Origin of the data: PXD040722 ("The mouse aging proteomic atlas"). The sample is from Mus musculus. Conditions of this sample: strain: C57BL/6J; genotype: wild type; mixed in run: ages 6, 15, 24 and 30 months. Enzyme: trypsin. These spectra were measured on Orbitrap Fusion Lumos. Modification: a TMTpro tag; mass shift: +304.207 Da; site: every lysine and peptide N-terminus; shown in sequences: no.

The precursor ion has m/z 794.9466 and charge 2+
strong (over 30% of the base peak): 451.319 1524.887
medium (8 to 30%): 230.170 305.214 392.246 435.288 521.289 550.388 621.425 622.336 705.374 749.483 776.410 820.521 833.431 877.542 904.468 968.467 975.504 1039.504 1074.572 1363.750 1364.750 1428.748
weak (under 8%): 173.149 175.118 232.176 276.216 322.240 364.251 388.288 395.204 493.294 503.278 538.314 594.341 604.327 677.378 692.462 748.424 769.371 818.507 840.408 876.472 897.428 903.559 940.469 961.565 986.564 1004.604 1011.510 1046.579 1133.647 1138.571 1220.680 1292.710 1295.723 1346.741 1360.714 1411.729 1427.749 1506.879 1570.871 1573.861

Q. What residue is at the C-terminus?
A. It is lysine (K).

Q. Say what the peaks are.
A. 451.319 y1, 550.388 y2, 621.425 y3, 692.462 y4, 749.483 y5, 820.521 y6, 392.246 b1, 521.289 b2, 622.336 b3, 769.371 b4, 840.408 b5, 897.428 b6, 968.467 b7, 1039.504 b8, 1138.571 b9, 903.559 y7-CH4SO, 1004.604 y8-CH4SO, 1133.647 y9-CH4SO, 503.278 b2-H2O, 604.327 b3-H2O, 705.374 b4-CH4SO, 776.410 b5-CH4SO, 833.431 b6-CH4SO, 904.468 b7-CH4SO, 975.504 b8-CH4SO, 1074.572 b9-CH4SO, 364.251 a1, 493.294 a2, 594.341 a3, 940.469 a7, 1011.510 a8, 305.214 cleaved tag

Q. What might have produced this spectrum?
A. SETM[Oxidation]AGAAVK (99%)

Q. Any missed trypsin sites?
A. Missed cleavages: none.

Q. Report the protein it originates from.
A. NAD(P)H-hydrate epimerase (Naxe, Q8K4Z3), residues 43 to 52.